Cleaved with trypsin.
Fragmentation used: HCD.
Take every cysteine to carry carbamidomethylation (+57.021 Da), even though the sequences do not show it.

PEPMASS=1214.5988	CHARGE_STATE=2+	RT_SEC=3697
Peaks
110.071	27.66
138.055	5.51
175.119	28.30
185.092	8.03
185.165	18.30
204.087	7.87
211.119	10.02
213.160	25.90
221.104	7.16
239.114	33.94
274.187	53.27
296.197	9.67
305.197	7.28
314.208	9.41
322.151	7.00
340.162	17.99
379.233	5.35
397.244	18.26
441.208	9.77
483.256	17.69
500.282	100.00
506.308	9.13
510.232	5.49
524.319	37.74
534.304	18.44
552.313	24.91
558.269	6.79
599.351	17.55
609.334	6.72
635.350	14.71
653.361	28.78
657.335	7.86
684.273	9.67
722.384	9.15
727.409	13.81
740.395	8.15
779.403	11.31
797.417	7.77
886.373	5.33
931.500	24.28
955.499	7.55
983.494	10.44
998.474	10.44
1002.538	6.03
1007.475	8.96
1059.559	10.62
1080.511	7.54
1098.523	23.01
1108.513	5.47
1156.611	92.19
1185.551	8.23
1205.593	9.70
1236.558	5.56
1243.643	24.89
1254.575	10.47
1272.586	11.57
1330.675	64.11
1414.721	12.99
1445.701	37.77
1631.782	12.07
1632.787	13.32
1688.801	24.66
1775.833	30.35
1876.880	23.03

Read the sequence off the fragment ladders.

Precursor m/z = 1214.5988, charge = 2+, neutral mass = 2427.183 Da.

y series | from C-terminus | start H2O + H+ (19.018):
y1 175.119: +156.101 = R
y2 274.187: +99.068 = V
y4 500.282: +226.095 = a mass that would fit E + P
y5 599.351: +99.069 = V
y6 727.409: +128.058 = Q
y8 931.500: +204.091 = a mass that would fit F + G
y9 1002.538: +71.038 = A
y10 1059.559: +57.021 = G
y11 1156.611: +97.052 = P
y12 1243.643: +87.032 = S
y13 1330.675: +87.032 = S
y14 1445.701: +115.026 = D
y15 1631.782: +186.081 = W
y16 1688.801: +57.019 = G
y17 1775.833: +87.032 = S
y18 1876.880: +101.047 = T
Difference between MH+ and the last y ion: 551.31 = a gap, not read here

b ions in order from the N-terminus, measured from a proton (1.007):
b2 213.160: +212.153 = a mass that would fit L/I + V
b3 314.208: +101.048 = T
b5 552.313: +238.105 = a mass that would fit H + T
b6 653.361: +101.048 = T
b7 740.395: +87.034 = S
b8 797.417: +57.022 = G
b9 983.494: +186.077 = W
b10 1098.523: +115.029 = D
b11 1185.551: +87.028 = S
b12 1272.586: +87.035 = S

Combined: [gap 212.153]T[gap 238.105]TSGWDSSPGA[gap 204.091]QV[gap 226.095]VR. These steps give only the mass of each gap.

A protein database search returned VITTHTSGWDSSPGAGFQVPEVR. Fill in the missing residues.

212.153 = VI (calculated 212.152)
238.105 = TH (calculated 238.107)
204.091 = GF (calculated 204.090)
226.095 = PE (calculated 226.095)
Peptide mass: 2427.182 Da (calculated).

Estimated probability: 99%
What each peak is: 110.071 (H immonium) | 175.119 (y1) | 185.092 (internal SP) | 185.165 (a2) | 211.119 (internal TH-CO) | 213.160 (b2) | 221.104 (internal TH-H2O) | 239.114 (internal TH) | 274.187 (y2) | 296.197 (b3-H2O) | 314.208 (b3) | 322.151 (internal TTH-H2O) | 340.162 (internal TTH) | 397.244 (b4-H2O) | 441.208 (internal TTHT) | 483.256 (y4-NH3) | 500.282 (y4) | 524.319 (a5) | 534.304 (b5-H2O) | 552.313 (b5) | 558.269 (internal PGAGFQ) | 599.351 (y5) | 635.350 (b6-H2O) | 653.361 (b6) | 657.335 (y13-NH3²⁺) | 722.384 (b7-H2O) | 727.409 (y6) | 740.395 (b7) | 779.403 (b8-H2O) | 797.417 (b8) | 931.500 (y8) | 955.499 (a9) | 983.494 (b9) | 998.474 (y19-H2O²⁺) | 1002.538 (y9) | 1007.475 (y19²⁺) | 1059.559 (y10) | 1080.511 (b10-H2O) | 1098.523 (b10) | 1108.513 (y21²⁺) | 1156.611 (y11) | 1185.551 (b11) | 1205.593 (parent-H2O²⁺) | 1243.643 (y12) | 1254.575 (b12-H2O) | 1272.586 (b12) | 1330.675 (y13) | 1445.701 (y14) | 1631.782 (y15) | 1632.787 (y15 iso1) | 1688.801 (y16) | 1775.833 (y17) | 1876.880 (y18)